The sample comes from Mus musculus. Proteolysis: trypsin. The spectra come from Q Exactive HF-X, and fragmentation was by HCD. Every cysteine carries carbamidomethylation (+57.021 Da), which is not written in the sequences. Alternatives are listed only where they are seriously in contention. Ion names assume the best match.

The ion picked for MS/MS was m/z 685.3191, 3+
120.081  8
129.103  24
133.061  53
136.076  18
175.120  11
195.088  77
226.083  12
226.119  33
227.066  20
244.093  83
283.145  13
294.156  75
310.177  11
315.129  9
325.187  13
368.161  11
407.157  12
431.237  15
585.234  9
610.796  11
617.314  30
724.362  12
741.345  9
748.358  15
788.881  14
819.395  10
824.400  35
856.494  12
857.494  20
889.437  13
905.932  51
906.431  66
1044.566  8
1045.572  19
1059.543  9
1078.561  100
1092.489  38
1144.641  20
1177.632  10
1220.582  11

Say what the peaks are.
175.12	y1
431.24	y3
617.31	y4
748.36	y5
819.40	y6
906.43	y7
1092.49	y9
1220.58	y10
610.80	y10++
724.36	y12++
788.88	y13++
824.40	y14++
905.93	y15++
244.09	b2
407.16	b3
226.08	b2-H2O
227.07	b2-NH3
315.13	internal-AEN
136.08	immonium Y

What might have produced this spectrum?
DQYAENLKGESAMWQQR - high, 99%

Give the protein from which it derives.
Golgin subfamily A member 2 (Golga2, Q921M4), residues 394 to 410.

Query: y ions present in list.
y1, y3, y4, y5, y6, y7, y9, y10, y12, y13, y14 and y15.